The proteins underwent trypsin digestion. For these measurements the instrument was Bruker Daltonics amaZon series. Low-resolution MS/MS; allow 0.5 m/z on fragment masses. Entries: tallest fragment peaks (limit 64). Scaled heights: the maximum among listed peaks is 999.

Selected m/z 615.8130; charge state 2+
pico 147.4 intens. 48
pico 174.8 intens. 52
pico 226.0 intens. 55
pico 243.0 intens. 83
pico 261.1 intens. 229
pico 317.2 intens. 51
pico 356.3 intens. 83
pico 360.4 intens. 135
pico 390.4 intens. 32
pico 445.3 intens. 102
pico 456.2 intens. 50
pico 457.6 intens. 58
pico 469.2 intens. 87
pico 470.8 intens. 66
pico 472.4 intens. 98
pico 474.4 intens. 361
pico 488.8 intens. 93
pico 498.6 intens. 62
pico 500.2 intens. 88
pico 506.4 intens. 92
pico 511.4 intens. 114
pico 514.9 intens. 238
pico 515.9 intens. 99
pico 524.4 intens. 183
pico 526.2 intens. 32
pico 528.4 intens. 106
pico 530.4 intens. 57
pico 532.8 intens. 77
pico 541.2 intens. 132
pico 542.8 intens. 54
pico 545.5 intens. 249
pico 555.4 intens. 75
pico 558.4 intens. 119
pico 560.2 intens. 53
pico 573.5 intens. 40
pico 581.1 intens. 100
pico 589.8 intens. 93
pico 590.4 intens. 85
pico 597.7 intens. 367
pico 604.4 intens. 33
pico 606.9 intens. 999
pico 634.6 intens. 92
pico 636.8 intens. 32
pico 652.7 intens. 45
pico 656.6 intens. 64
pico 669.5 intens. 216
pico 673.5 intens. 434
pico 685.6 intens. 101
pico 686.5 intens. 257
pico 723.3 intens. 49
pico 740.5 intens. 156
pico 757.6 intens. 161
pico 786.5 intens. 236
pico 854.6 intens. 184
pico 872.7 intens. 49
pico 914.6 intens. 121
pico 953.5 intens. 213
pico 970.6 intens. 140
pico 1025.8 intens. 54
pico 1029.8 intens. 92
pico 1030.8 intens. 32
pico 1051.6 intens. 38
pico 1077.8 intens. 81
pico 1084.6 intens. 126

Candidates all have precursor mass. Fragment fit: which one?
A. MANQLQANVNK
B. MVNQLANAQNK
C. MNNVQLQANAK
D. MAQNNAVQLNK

Candidate A: MANQLQANVNK.

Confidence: very high
Labelled peaks: 147.4: y1, 261.1: y2, 317.2: b3, 360.4: y3, 445.3: b4, 474.4: y4, 514.9: y9++, 528.4: y5-NH3, 530.4: a5, 545.5: y5, 558.4: b5, 606.9: p-H2O++, 656.6: y6-NH3, 669.5: b6-NH3, 673.5: y6, 686.5: b6, 740.5: b7-NH3, 757.6: b7, 786.5: y7, 854.6: b8-NH3, 914.6: y8, 953.5: b9-NH3, 970.6: b9, 1084.6: b10